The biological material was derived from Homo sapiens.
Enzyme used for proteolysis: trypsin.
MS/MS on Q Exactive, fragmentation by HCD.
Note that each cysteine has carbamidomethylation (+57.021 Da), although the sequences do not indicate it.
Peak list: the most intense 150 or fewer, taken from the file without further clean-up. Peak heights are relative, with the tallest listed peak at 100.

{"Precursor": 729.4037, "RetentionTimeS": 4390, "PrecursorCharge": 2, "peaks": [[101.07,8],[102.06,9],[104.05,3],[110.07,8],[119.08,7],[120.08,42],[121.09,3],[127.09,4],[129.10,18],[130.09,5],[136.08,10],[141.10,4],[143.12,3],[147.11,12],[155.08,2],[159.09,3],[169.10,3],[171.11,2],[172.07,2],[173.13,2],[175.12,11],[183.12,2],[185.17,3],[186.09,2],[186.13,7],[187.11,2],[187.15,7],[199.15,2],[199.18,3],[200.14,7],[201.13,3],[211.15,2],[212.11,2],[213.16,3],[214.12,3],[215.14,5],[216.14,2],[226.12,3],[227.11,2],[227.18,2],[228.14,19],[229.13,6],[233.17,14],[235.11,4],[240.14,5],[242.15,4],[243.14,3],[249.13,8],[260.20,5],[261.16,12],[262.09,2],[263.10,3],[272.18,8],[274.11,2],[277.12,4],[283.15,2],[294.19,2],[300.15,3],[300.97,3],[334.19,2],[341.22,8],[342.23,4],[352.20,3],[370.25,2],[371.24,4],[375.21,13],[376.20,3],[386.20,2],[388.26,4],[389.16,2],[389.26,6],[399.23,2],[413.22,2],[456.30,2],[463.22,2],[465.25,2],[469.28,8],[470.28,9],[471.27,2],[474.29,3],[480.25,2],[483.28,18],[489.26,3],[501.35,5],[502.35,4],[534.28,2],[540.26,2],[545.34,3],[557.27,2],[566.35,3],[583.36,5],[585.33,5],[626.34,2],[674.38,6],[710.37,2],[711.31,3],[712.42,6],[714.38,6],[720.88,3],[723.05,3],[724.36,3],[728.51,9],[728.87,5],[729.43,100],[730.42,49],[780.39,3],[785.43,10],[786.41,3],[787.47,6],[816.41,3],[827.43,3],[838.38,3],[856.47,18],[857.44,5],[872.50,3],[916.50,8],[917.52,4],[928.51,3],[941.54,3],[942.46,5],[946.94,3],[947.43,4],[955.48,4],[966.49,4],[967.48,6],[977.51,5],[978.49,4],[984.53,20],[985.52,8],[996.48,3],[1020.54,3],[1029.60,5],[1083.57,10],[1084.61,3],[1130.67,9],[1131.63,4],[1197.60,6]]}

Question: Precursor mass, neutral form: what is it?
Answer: Neutral mass = 2 × (m/z − 1.00728) = 1456.793 Da.

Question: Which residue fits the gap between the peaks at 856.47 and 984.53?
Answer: Gap 128.06: glutamine (Q), residue mass 128.06.

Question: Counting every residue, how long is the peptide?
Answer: 13 residues in total.

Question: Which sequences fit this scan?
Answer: FLNVQAAEEALPR (99%)

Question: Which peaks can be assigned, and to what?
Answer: 101.07 -> imm(Q), 102.06 -> imm(E), 120.08 -> imm(F), 121.09 -> imm(F) M+1, 175.12 -> y(1), 233.17 -> a(2), 261.16 -> b(2), 272.18 -> y(2), 375.21 -> b(3), 413.22 -> NVQA internal, 456.30 -> y(4), 474.29 -> b(4), 714.38 -> y(6), 720.88 -> prec-NH3++, 785.43 -> y(7), 856.47 -> y(8), 967.48 -> y(9)-NH3, 984.53 -> y(9)

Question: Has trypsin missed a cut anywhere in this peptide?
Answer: Zero.

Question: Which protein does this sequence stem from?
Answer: Glycerol-3-phosphate dehydrogenase, mitochondrial (GPD2, P43304), residues 560 to 572.

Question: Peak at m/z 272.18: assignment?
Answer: The peak at m/z 272.18 is assigned to y(2), which represents the last 2 residues (PR), charge 1+.

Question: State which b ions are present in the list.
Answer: b2, b3 and b4.